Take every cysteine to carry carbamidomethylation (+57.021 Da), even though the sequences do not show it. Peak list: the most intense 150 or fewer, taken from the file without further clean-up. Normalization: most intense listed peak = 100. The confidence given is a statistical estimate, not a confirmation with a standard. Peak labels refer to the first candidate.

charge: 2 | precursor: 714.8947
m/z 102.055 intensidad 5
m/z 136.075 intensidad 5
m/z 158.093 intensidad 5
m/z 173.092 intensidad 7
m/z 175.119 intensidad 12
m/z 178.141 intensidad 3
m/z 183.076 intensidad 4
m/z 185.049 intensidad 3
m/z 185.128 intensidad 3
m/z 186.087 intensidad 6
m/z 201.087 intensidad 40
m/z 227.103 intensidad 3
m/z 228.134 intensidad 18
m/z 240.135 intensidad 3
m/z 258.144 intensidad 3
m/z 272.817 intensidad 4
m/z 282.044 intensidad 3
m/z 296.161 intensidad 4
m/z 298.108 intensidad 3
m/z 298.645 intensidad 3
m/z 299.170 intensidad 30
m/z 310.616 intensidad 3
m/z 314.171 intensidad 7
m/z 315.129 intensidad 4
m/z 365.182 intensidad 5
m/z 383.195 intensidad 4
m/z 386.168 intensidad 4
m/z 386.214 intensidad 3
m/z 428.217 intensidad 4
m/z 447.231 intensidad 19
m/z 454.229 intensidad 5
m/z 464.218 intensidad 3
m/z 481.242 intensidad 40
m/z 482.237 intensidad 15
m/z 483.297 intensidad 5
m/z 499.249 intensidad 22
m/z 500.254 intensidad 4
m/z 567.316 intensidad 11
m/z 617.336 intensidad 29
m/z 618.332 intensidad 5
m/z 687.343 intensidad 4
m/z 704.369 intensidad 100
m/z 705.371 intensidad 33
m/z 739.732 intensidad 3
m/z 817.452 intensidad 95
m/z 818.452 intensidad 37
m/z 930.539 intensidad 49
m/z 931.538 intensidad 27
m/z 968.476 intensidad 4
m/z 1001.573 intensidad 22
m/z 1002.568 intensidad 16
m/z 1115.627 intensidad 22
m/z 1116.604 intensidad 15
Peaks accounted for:
mz,ion
175.119,y(1) +R
447.231,y(4) +SNA
617.336,y(6) +GI
704.369,y(7) +S
817.452,y(8) +I
930.539,y(9) +L
1001.573,y(10) +A
1115.627,y(11) +N
201.087,b(2) +EA
314.171,b(3) +L
428.217,b(4) +N
499.249,b(5) +A
158.093,y(1)-NH3
687.343,y(7)-NH3
183.076,b(2)-H2O
296.161,b(3)-H2O
481.242,b(5)-H2O
102.055,a(1)
173.092,a(2)
185.128,int(AL)
186.087,int(NA)
228.134,int(LN)
240.135,int(ISG-H2O)
258.144,int(ISG)
299.170,int(ALN)
500.254,b(5) isotope
705.371,y(7) isotope
818.452,y(8) isotope
931.538,y(9) isotope
1002.568,y(10) isotope
Best hit: EALNALISGISNAR (confidence 99%)
Modified residues: none | Elemental formula: C60H105N19O21 | Theoretical neutral mass: 1427.7732 Da | Explained intensity: 85% | Backbone bonds with an ion: 9 of 13 | Species: Helicobacter pylori | Measured neutral mass: 1427.775 Da | Order taken from the database: E1-A2, G9-I10, S11-A13

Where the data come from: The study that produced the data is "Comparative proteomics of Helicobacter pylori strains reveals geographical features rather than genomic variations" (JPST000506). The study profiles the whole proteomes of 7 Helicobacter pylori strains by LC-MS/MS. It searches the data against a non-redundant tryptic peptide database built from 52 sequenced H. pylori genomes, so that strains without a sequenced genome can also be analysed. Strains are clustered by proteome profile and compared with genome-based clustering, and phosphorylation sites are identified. The sample: organism: Helicobacter pylori. Digestion of the proteins employed trypsin.